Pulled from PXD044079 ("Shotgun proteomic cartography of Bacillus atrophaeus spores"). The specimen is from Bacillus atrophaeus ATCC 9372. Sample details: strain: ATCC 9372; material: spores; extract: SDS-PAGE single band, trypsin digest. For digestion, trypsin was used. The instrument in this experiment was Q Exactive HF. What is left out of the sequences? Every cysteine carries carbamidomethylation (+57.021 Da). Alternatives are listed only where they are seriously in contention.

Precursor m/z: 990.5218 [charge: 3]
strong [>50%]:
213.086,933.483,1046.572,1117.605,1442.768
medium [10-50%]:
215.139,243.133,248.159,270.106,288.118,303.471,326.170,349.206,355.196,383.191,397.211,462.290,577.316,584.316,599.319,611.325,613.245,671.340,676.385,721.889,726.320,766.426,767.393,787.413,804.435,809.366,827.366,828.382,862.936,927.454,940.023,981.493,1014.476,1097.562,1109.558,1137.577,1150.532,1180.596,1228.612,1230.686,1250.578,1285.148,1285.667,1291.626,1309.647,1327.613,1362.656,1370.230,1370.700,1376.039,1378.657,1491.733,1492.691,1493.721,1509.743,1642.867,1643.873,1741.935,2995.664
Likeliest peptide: ETGLDDITFVHVSLPDLALEQVDITTK, probability 0.99
Modifications: none
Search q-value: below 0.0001
Protein's organism: Bacillus atrophaeus
Order taken from the database: E1-T2, L4-H11, S13-L14, P15-D16, T26-K27
Peaks accounted for: y13 = 1442.768, y8 = 933.483, y9 = 1046.572, b2-18 = 213.086, y10 = 1117.605, y15 iso1 = 1643.873, y6 = 676.385, y5 = 577.316, y7 = 804.435, y3 = 349.206, y15 = 1642.867, int(LPD) = 326.170, b14-18 = 1509.743, y4 = 462.290, b6-18 = 613.245, y13^2+ = 721.889, b4-18 = 383.191, b3 = 288.118, int(LE) = 243.133, y11 = 1230.686, y25^2+ = 1370.230, y16 = 1741.935, b3-18 = 270.106, y7-17 = 787.413, y2 = 248.159, b8-18 = 827.366, b7-18 = 726.320, int(IT) = 215.139, b12-18 = 1309.647